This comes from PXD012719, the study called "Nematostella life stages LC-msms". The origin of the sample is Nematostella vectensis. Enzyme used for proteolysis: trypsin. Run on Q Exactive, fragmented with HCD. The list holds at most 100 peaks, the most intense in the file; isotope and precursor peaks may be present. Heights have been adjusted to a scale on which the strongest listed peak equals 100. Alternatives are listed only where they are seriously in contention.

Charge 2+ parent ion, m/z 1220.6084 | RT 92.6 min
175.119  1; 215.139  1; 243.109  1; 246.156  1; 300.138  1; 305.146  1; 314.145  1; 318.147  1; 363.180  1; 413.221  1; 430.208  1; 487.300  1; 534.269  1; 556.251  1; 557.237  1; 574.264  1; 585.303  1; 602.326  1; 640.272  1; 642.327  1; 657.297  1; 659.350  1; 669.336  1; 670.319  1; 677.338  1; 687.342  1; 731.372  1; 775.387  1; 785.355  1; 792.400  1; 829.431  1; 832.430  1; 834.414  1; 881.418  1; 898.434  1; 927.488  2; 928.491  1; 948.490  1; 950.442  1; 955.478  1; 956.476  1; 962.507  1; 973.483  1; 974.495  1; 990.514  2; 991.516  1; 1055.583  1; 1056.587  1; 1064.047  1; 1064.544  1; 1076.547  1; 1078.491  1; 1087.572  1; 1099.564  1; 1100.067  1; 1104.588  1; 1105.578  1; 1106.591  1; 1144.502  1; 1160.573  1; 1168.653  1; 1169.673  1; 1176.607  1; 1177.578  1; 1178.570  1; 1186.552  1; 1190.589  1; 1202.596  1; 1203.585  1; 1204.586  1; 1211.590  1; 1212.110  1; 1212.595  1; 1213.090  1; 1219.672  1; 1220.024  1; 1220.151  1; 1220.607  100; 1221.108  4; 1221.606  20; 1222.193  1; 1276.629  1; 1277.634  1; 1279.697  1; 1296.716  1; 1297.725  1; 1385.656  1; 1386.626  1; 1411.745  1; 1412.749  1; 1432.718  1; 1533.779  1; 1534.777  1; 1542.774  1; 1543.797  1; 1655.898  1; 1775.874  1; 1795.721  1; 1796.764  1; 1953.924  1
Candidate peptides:
1) NQASQQQLMDQLKPVEDQIAR, 90%
Modified residues: none
Calculated monoisotopic mass: 2439.2176 Da
Share of listed intensity explained: 76%
Bonds covered: 15 of 20
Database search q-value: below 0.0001
Protein's organism: Nematostella vectensis
Observed mass: 2439.202 Da
Marked peaks:
175.12	y1
246.16	y2
487.30	y4
602.33	y5
731.37	y6
927.49	y8
1055.58	y9
1168.65	y10
1296.72	y11
1411.75	y12
1542.77	y13
1655.90	y14
1064.05	y18++
1099.56	y19++
243.11	b2
314.15	b3
657.30	b6
785.36	b7
898.43	b8
1144.50	b10
1385.66	b12
1953.92	b17
585.30	y5-NH3
1279.70	y11-NH3
640.27	b6-NH3
881.42	b8-NH3
1211.59	prec-H2O++
1212.11	prec-NH3++
1220.61	prec++
928.49	y8 isotope
1056.59	y9 isotope
1064.54	y18++ isotope
1100.07	y19++ isotope
1221.11	prec++ isotope
1297.73	y11 isotope
1412.75	y12 isotope